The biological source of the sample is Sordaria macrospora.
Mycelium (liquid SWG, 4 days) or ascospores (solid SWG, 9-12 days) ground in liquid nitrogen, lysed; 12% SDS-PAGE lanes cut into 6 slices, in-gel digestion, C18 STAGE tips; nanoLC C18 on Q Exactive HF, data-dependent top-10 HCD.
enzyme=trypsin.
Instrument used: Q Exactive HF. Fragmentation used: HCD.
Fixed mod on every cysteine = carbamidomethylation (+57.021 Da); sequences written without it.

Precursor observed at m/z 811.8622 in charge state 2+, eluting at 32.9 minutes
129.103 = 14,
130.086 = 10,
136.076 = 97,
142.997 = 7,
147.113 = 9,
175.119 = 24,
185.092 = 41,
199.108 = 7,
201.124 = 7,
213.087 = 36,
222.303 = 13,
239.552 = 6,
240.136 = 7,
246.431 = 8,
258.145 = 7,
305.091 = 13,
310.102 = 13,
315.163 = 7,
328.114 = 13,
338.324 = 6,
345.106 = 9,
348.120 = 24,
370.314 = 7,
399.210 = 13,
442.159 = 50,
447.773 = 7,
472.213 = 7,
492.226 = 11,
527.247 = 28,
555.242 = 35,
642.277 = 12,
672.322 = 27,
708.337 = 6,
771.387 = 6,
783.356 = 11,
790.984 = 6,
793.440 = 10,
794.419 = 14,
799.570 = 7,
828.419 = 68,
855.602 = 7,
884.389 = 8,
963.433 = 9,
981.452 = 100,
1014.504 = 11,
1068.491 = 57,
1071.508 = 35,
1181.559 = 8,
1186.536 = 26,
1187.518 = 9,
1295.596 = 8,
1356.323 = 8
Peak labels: 147.113 y1 +K | 492.226 y4 +SEE | 783.356 y7 +GSF | 884.389 y8 +T | 981.452 y9 +P | 1068.491 y10 +S | 1181.559 y11 +L | 1295.596 y13 +GG | 213.087 b2 +DP | 328.114 b3 +D | 442.159 b5 +GG | 555.242 b6 +L | 642.277 b7 +S | 129.103 y1-H2O | 130.086 y1-NH3 | 258.145 y2-H2O | 963.433 y9-H2O | 310.102 b3-H2O | 185.092 a2 | 527.247 a6 | 199.108 int PT | 201.124 int LS
Best hit: DPDGGLSPTGSFSEEK 99%
Theoretical neutral mass: 1621.7108 Da
Precursor error: -0.6 ppm
Backbone bonds with an ion: 9 of 15
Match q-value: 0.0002
Source protein: Glycosyl transferase CAP10 domain-containing protein (SMACR_02192, A0A8S8ZSW0)
Protein's organism: Sordaria macrospora
Precursor neutral mass: 1621.710 Da
Residues whose order the peaks leave open: D1-P2, G10-F12, S13-E15